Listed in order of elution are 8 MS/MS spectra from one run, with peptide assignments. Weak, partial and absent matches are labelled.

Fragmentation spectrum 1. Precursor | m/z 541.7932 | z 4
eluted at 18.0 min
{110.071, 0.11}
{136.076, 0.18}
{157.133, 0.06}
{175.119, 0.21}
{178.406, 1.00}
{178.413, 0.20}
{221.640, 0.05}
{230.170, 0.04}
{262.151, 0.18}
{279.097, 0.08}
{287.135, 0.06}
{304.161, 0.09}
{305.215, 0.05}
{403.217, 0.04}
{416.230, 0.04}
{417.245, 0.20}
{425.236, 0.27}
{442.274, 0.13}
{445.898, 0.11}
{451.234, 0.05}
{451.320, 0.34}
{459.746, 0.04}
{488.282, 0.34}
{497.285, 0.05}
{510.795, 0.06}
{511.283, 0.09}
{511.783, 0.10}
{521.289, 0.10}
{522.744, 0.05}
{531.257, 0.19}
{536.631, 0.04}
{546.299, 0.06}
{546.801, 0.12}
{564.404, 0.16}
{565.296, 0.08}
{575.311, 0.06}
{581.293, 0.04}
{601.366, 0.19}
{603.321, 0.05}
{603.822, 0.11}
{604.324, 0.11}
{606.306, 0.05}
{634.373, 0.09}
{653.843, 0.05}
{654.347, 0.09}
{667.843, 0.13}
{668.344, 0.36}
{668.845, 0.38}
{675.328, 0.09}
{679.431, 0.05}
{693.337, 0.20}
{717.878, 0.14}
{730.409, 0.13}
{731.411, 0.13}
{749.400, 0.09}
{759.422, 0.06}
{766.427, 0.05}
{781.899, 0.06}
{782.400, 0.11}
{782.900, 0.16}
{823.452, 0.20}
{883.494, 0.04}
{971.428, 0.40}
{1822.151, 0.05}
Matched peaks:
y1+	175.119
y2+	304.161
y3+	417.245
y4+	488.282
y5+	601.366
y6+	730.409
b1+	442.274
b1++	221.640
b5+	883.494
b7++	546.299
b9++	603.321
b10++	667.843
b12++	781.899
y2-NH3+	287.135
immonium H	110.071
tag ion	305.215
b7++ iso1	546.801
b9++ iso1	603.822
b9++ iso2	604.324
b10++ iso1	668.344
b10++ iso2	668.845
y6+ iso1	731.411
b12++ iso1	782.400
b12++ iso2	782.900
Top hit: [TMTpro]-HLAQEHAGGEVELAIER via the M+1 peak, confident, 99%
Calculated monoisotopic mass: 2162.1405 Da
Share of listed intensity explained: 39%
Stretches of unproven order: L2-E5, H6-A7

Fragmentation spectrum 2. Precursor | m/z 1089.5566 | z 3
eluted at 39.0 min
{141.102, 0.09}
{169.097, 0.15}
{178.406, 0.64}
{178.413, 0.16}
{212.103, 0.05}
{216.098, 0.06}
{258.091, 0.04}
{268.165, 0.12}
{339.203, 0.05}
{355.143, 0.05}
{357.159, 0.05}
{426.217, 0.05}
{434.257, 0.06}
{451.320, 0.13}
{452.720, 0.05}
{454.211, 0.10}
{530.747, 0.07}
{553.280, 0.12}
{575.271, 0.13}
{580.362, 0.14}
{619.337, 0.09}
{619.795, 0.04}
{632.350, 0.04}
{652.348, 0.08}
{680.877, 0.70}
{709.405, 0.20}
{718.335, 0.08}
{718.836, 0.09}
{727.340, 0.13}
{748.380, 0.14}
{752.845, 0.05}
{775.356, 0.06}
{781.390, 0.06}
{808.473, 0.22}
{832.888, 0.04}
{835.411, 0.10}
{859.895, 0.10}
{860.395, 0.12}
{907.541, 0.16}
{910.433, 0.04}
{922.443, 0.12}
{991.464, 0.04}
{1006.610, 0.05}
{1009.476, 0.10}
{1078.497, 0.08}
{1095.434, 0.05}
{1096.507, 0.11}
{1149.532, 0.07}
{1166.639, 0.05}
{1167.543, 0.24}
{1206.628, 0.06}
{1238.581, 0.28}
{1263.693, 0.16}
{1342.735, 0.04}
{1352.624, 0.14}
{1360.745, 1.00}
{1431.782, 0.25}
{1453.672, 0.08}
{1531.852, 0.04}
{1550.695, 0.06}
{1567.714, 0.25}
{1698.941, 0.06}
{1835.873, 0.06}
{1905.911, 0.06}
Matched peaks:
y1+	451.320
y2+	580.362
y3+	709.405
y4+	808.473
y5+	907.541
y6+	1006.610
y7+	1166.639
y8+	1263.693
y8++	632.350
y9+	1360.745
y9++	680.877
y10+	1431.782
y13+	1698.941
b1+	434.257
b3+	619.337
b4+	748.380
b5+	835.411
b6+	922.443
b7+	1009.476
b8+	1096.507
b9+	1167.543
b10+	1238.581
b11+	1352.624
b12+	1453.672
b13+	1567.714
b17+	1905.911
y9-H2O+	1342.735
b7-H2O+	991.464
b8-H2O+	1078.497
b9-H2O+	1149.532
b13-NH3+	1550.695
internal PA-CO	141.102
internal PA	169.097
internal NP	212.103
internal NT	216.098
internal PC[Carbamidomethyl]	258.091
internal PAV	268.165
internal PAVA	339.203
internal PPC[Carbamidomethyl]	355.143
internal PC[Carbamidomethyl]V	357.159
internal PPC[Carbamidomethyl]V	454.211
internal PPC[Carbamidomethyl]VV	553.280
internal PPC[Carbamidomethyl]VVV	652.348
Top hit: [TMTpro]-EGQESSSSAANTNPAVAPPC[Carbamidomethyl]VVVEEK[TMTpro] via the M+1 peak, confident, 99%
Calculated monoisotopic mass: 3264.6429 Da
Share of listed intensity explained: 75%
Stretches of unproven order: G2-Q3, P14-V16

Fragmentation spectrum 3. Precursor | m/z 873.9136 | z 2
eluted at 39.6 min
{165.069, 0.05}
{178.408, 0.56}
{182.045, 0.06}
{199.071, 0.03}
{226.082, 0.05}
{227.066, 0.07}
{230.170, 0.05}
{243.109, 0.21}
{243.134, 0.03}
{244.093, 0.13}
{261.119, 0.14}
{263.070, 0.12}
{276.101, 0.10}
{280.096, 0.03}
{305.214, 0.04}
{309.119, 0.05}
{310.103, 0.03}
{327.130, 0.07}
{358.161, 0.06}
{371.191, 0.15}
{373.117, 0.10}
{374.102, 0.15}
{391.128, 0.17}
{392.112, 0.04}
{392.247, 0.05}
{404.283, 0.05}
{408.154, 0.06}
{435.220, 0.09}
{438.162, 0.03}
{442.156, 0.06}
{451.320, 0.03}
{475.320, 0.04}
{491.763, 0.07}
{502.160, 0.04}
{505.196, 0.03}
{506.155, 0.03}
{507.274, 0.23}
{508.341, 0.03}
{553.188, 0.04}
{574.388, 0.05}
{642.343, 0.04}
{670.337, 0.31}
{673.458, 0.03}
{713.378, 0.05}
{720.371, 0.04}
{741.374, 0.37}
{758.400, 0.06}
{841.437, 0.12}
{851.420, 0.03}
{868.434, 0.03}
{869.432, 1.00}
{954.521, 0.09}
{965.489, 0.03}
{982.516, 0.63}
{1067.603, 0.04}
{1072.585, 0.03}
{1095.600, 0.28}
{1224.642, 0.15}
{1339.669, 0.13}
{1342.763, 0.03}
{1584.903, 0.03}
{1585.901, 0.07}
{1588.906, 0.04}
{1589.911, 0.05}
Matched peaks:
y2+	261.119
y3+	408.154
b1+	392.247
b2+	507.274
b3+	670.337
b4+	741.374
b5+	869.432
b6+	982.516
b7+	1095.600
b8+	1224.642
b9+	1339.669
y2-H2O+	243.109
y2-NH3+	244.093
y3-NH3+	391.128
y4-NH3+	506.155
b5-H2O+	851.420
b6-NH3+	965.489
a3+	642.343
a4+	713.378
a5+	841.437
a6+	954.521
a7+	1067.603
internal LE	243.134
internal DM[Oxidation]	263.070
internal M[Oxidation]Q	276.101
internal LED	358.161
internal EDM[Oxidation]-H2O	374.102
internal EDM[Oxidation]	392.112
internal LEDM[Oxidation]	505.196
tag ion	305.214
Top hit: [TMTpro]-SDYAQLLEDM[Oxidation]QN, confident, 99%
Calculated monoisotopic mass: 1745.8103 Da
Share of listed intensity explained: 68%
Stretches of unproven order: Q11-N12

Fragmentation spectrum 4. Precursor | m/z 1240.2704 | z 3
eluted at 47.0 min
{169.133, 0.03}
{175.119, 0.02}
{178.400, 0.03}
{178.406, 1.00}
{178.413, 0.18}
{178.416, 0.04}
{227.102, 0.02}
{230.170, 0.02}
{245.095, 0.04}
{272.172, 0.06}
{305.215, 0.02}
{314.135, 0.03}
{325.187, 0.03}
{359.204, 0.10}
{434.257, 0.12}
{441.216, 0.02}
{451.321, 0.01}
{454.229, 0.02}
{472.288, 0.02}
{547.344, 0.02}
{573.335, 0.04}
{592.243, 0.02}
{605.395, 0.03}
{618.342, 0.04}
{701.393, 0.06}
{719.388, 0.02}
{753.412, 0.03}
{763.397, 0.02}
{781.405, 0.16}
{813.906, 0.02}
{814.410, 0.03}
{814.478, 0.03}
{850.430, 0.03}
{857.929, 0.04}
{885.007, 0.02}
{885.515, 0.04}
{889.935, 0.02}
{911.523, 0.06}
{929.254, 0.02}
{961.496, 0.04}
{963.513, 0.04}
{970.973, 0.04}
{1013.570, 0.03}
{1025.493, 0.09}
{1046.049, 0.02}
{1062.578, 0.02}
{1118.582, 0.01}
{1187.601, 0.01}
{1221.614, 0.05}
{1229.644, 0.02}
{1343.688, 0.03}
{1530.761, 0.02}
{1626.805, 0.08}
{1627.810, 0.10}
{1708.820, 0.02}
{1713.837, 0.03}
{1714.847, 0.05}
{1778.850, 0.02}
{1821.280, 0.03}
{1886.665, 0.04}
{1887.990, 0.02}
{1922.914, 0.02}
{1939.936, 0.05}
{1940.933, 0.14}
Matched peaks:
y1+	175.119
y2+	272.172
y3+	359.204
y4+	472.288
y5+	573.335
y6+	701.393
y7+	814.478
y8+	885.515
y9+	1013.570
y11+	1229.644
y12+	1343.688
y15+	1626.805
y15++	813.906
y16+	1713.837
y18+	1939.936
b1+	434.257
b3+	618.342
b4+	781.405
b6+	1025.493
b8+	1221.614
b13+	1778.850
y18-NH3+	1922.914
b4-H2O+	763.397
b6-CH4SO+	961.496
a4+	753.412
internal PES	314.135
internal PVQ	325.187
internal PM[Oxidation]PV	441.216
internal PVQE	454.229
internal PSYPM[Oxidation]	592.243
tag ion	305.215
y15++ iso1	814.410
y15+ iso1	1627.810
y16+ iso1	1714.847
y18+ iso1	1940.933
Top hit: [TMTpro]-EPSYPM[Oxidation]PVQETQAPESPGENSEQALQTLSPR via the M+1 peak, probable, 95%
Calculated monoisotopic mass: 3716.7800 Da
Share of listed intensity explained: 47%
Stretches of unproven order: P2-S3, P5-M6, P7-V8, Q9-A13, P14-E15, P17-E19, S21-E22

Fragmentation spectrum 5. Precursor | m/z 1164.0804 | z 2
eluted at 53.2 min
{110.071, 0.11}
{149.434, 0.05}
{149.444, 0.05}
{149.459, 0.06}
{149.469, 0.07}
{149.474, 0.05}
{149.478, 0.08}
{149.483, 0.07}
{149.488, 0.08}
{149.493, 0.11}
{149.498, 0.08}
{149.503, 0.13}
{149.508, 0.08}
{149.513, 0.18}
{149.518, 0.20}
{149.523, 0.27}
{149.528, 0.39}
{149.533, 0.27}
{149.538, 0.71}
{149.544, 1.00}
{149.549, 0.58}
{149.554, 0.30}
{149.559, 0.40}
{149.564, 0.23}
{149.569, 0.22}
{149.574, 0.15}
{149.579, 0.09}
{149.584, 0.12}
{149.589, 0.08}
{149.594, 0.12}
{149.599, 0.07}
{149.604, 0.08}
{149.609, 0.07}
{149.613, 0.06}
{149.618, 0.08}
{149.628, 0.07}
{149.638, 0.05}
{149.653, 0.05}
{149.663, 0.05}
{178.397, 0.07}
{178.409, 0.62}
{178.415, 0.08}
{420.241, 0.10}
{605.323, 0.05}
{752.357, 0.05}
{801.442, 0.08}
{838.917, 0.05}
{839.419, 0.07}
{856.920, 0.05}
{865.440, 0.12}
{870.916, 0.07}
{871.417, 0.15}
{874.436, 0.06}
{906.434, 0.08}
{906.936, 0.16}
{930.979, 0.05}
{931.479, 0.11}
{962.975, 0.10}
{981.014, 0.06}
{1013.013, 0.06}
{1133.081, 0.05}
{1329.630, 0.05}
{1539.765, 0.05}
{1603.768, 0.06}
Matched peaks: no assignments
Top hit: none found

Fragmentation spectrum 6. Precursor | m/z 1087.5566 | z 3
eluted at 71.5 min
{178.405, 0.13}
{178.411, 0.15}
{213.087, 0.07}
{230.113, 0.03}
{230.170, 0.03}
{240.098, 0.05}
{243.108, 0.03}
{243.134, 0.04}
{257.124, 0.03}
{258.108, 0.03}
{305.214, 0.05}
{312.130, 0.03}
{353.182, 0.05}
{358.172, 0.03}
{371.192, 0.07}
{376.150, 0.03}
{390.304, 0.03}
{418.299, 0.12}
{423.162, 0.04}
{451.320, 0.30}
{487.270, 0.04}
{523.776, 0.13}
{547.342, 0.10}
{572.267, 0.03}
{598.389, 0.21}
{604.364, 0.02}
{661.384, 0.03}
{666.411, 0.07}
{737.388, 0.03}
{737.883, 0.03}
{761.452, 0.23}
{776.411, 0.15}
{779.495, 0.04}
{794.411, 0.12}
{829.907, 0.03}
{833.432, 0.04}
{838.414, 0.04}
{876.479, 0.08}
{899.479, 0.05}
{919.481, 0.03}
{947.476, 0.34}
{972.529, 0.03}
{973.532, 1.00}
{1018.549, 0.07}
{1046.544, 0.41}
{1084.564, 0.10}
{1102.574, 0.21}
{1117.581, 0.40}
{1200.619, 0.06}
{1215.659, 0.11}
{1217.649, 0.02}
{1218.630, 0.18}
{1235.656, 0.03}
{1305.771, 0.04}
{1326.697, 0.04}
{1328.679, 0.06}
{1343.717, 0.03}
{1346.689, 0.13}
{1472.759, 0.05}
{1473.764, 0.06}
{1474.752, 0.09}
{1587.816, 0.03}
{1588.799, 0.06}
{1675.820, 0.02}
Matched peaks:
y1+	451.320
y2+	598.389
y3+	761.452
y4+	876.479
y5+	973.532
y5++	487.270
y6+	1102.574
y7+	1215.659
y8+	1343.717
y9+	1472.759
b1+	418.299
b2+	547.342
b3+	604.364
b4+	661.384
b5+	776.411
b6+	833.432
b7+	947.476
b8+	1046.544
b9+	1117.581
b10+	1218.630
b11+	1346.689
b12+	1474.752
b13+	1588.799
b14+	1675.820
y6-H2O+	1084.564
y8-NH3+	1326.697
b10-H2O+	1200.619
b11-H2O+	1328.679
a1+	390.304
a7+	919.481
a8+	1018.549
internal PD	213.087
internal TQ	230.113
internal EQ-H2O	240.098
internal QN	243.108
internal LE	243.134
internal QQ	257.124
internal EQ	258.108
internal LEQ-H2O	353.182
internal TQQ	358.172
internal LEQ	371.192
internal PDY	376.150
tag ion	305.214
y9+ iso1	1473.764
Top hit: [TMTpro]-IEGGN[Deamidated]GNVATQQNSLEQLEPDYFK[TMTpro], confident, 99%
Calculated monoisotopic mass: 3259.6494 Da
Share of listed intensity explained: 83%
Stretches of unproven order: none

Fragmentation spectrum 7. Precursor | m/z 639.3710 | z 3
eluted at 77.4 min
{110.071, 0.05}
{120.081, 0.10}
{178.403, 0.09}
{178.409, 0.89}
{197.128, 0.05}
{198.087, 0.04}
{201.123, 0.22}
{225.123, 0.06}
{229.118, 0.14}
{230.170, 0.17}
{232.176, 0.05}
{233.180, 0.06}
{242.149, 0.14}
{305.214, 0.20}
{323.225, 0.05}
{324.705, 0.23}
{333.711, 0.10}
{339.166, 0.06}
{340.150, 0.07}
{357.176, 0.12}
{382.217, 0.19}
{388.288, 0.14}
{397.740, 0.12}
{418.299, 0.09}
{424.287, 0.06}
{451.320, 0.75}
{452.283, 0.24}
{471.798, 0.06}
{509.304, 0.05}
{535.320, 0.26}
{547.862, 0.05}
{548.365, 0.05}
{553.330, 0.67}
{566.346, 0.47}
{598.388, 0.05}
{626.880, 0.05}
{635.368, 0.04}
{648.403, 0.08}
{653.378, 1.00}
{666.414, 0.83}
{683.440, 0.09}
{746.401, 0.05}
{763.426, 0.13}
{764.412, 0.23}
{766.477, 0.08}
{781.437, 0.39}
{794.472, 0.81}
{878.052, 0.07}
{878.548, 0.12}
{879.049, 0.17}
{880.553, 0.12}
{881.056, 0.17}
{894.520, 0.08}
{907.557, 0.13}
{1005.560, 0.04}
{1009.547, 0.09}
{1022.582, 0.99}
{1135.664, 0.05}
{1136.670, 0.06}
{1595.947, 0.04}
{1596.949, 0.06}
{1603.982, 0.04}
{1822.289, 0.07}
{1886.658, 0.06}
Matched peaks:
y1+	451.320
y2+	566.346
y3+	653.378
y4+	781.437
y5+	894.520
y6+	1009.547
b1+	452.283
b2+	553.330
b3+	666.414
b4+	794.472
b5+	907.557
b6+	1022.582
b7+	1135.664
y3-H2O+	635.368
y4-H2O+	763.426
y4-NH3+	764.412
y4-H2O++	382.217
b2-H2O+	535.320
b3-H2O+	648.403
b6-NH3+	1005.560
a1+	424.287
a4+	766.477
internal LD-CO	201.123
internal LD	229.118
internal LQ	242.149
internal QLD	357.176
immonium F	120.081
tag ion	305.214
b7+ iso1	1136.670
Top hit: [TMTpro]-FTLQLDIQSDK[TMTpro], confident, 99%
Calculated monoisotopic mass: 1915.0912 Da
Share of listed intensity explained: 70%
Stretches of unproven order: none

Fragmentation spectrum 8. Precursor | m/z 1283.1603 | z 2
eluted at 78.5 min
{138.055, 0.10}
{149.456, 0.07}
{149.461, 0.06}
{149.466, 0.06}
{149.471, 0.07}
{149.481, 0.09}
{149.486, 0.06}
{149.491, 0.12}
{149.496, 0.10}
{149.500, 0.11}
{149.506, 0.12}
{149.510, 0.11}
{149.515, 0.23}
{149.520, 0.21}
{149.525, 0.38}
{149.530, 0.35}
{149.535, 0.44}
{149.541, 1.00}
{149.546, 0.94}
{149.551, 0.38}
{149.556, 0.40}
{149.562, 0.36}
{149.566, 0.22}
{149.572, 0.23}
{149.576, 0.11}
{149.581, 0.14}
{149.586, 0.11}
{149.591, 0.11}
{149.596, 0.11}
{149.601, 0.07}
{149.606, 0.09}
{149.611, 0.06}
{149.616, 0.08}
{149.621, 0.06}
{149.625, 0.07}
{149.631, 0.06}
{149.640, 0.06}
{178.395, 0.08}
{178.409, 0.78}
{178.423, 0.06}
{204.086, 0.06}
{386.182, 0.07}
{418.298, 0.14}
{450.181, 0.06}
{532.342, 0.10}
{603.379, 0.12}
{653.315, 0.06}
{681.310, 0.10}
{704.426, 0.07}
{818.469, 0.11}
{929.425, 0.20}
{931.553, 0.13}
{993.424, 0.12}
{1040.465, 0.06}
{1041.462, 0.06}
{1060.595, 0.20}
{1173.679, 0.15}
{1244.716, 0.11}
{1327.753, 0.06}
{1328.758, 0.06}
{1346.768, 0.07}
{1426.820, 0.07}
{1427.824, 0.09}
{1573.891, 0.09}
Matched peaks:
y3+	450.181
y8+	993.424
b1+	418.298
b2+	532.342
b3+	603.379
b4+	704.426
b5+	818.469
b6+	931.553
b7+	1060.595
b8+	1173.679
b9+	1244.716
y3-CH4SO+	386.182
y8-CH4SO+	929.425
b10-H2O+	1327.753
b11-H2O+	1426.820
b10-H2O+ iso1	1328.758
b11-H2O+ iso1	1427.824
Top hit: [TMTpro]-LNATNIELATVQPGQNFHM[Oxidation]F, probable, 90%
Calculated monoisotopic mass: 2564.3018 Da
Share of listed intensity explained: 17%
Stretches of unproven order: T10-Q12, P13-F17, H18-F20

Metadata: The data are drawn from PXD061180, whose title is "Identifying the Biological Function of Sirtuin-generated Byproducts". The sample analysed here came from Homo sapiens. Protease used: trypsin. The measurements used Orbitrap Fusion Lumos as the mass spectrometer and HCD for fragmentation.